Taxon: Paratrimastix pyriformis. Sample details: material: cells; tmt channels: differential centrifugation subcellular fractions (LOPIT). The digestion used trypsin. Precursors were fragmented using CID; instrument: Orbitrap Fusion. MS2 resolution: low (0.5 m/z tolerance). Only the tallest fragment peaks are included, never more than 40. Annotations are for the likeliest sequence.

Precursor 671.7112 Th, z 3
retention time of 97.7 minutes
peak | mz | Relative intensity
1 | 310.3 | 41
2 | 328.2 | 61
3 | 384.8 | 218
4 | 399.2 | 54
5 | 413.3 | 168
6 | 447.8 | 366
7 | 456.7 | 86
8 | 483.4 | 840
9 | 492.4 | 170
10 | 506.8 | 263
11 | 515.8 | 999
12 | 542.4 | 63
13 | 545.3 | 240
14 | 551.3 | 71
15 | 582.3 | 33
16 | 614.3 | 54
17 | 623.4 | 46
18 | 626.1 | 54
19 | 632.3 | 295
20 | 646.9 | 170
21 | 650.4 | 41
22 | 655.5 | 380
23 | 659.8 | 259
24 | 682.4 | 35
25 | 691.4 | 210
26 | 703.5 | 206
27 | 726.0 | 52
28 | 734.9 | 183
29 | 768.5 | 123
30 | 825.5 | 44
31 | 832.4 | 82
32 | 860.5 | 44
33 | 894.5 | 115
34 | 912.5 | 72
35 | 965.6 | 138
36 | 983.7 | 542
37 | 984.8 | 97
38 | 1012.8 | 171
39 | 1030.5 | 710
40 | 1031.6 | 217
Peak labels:
515.8  y10(2+)
1030.5  y10
983.7  b8
655.5  b4
632.3  y6
506.8  y10-H2O(2+)
545.3  y5
384.8  b5(2+)
1031.6  y10 iso1
691.4  b12(2+)
703.5  y7
734.9  b13(2+)
646.9  b11-H2O(2+)
492.4  b8(2+)
413.3  b6(2+)
965.6  b8-H2O
768.5  b5
894.5  b7-H2O
984.8  b8 iso1
832.4  y8
912.5  b7
551.3  y11(2+)
542.4  b3
726.0  b13-H2O(2+)
623.4  y13(2+)
860.5  b16-H2O(2+)
825.5  b6
682.4  b12-H2O(2+)
582.3  b10-H2O(2+)
Proposed sequence: [TMT6plex]-QALLLGSAPTEASPTATR (0.99)
PTMs: a TMT 6/10/11-plex tag on the N-terminus
Elemental formula: C84[13C]4H150N23[15N]O29
Calculated mass: 2012.1105 Da
Precursor mass error: +0.6 ppm
Share of listed intensity explained: 75%
Cleavages seen: 10 of 17
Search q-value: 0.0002
Taxon: Paratrimastix pyriformis
Residues whose order the peaks leave open: Q1-L3, P9-T10, P14-R18